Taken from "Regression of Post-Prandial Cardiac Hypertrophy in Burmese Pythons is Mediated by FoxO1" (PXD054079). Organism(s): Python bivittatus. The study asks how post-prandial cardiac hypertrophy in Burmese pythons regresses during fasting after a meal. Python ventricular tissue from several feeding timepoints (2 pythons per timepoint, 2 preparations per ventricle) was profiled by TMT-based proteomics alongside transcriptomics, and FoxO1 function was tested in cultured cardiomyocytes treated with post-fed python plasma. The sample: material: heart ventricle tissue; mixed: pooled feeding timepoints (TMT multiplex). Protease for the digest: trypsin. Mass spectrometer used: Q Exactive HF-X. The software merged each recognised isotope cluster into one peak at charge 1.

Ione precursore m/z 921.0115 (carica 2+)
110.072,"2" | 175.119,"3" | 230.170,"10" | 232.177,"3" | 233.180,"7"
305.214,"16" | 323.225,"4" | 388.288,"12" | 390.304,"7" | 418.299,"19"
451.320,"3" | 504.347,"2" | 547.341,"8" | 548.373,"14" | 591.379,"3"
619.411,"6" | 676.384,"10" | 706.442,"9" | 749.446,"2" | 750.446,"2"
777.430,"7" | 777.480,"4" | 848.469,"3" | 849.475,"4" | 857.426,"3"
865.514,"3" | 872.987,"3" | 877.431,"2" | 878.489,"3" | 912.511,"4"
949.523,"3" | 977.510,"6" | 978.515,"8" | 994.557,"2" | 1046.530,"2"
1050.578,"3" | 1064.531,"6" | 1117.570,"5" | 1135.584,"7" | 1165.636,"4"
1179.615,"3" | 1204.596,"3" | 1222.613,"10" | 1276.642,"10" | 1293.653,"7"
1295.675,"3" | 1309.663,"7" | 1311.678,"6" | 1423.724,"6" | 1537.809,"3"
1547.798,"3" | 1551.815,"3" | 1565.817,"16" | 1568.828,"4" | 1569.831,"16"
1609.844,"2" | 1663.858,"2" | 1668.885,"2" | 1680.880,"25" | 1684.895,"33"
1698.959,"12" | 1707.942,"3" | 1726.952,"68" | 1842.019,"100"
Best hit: (tmtpro)-IEETAESASAK(tmtpro)P (confident, 99%)
Modifications: a TMTpro tag on the N-terminus and a TMTpro tag on K11; Molecular formula: C67[13C]14H135N15[15N]4O28; Monoisotopic mass: 1840.0075 Da; Error: +0.5 ppm; Explained intensity: 30%; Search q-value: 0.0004
Labelled peaks:
  305.214 cleaved tag
  390.304 a1
  418.299 b1
  547.341 b2
  548.373 y2
  591.379 internal SAK(tmtpro)
  619.411 y3
  676.384 b3
  706.442 y4
  777.430 b4
  777.480 y5
  848.469 b5
  949.523 a6
  977.510 b6
  978.515 b6 iso1
  1046.530 b7-H2O
  1117.570 b8-H2O
  1135.584 b8
  1165.636 y9
  1204.596 b9-H2O
  1222.613 b9
  1293.653 b10
  1423.724 y11
  1707.942 b11-H2O